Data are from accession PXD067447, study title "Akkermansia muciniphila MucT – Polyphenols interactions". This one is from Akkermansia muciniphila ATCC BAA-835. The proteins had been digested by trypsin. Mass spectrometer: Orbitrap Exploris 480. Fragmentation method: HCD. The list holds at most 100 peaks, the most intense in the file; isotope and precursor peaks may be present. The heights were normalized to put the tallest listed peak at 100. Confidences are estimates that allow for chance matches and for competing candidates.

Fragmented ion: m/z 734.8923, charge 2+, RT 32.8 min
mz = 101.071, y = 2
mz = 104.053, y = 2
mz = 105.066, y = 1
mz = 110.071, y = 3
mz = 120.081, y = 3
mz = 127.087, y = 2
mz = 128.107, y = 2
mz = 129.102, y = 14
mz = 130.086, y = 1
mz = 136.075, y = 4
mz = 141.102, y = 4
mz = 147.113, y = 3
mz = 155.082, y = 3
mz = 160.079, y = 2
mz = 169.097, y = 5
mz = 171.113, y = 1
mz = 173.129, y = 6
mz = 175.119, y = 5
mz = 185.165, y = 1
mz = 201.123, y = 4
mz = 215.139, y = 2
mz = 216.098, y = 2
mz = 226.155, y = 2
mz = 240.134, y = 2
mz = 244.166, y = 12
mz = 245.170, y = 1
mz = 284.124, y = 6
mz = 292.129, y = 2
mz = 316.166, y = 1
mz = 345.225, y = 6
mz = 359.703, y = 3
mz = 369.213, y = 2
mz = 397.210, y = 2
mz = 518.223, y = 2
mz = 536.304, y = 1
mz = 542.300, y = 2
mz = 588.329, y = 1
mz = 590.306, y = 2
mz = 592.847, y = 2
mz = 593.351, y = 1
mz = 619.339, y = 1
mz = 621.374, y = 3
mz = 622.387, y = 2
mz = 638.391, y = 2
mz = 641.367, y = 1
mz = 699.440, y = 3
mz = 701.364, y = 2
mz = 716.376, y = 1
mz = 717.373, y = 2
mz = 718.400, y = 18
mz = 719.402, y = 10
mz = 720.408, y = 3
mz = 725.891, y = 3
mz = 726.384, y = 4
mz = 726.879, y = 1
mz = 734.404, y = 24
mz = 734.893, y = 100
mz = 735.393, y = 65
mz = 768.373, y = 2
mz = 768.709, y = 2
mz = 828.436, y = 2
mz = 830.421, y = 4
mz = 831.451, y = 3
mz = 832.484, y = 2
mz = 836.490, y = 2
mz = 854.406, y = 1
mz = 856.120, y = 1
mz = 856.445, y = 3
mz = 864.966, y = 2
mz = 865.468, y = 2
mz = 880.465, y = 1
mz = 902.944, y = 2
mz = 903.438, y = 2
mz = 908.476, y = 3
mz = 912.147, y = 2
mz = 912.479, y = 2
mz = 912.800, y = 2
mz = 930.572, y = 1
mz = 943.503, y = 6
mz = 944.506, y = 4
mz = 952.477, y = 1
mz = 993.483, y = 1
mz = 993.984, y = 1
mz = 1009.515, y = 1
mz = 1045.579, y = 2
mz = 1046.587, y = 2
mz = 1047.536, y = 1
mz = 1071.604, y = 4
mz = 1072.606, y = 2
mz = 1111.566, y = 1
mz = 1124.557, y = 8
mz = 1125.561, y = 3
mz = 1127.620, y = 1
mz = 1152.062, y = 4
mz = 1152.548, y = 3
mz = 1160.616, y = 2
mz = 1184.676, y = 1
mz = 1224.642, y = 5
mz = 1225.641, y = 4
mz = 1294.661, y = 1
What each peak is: 175.119 = y1 +R | 345.225 = y3 +VA | 292.129 = b2 +YQ | 1124.557 = b9 | 1294.661 = b11 +VA | 1047.536 = y9-NH3 | 1160.616 = y10-NH3 | 725.891 = precursor-H2O++ | 726.384 = precursor-NH3++ | 734.893 = precursor++ | 101.071 = imm(Q) | 104.053 = imm(M) | 120.081 = imm(F) | 136.075 = imm(Y) | 726.879 = precursor-NH3++ iso1 | 735.393 = precursor++ iso1 | 1125.561 = b9 iso1
Peptide matches:
1) YQLRGFMLDVAR [0.90]
Chemical formula: C66H105N19O17S
Monoisotopic mass: 1467.7657 Da
Precursor error: +3.0 ppm
Intensity explained: 45%
Cleavages seen: 3 of 11
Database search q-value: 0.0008
Protein: Beta-hexosaminidase Amuc_2136 (Amuc_2136, B2UPR7)
Location: 232-243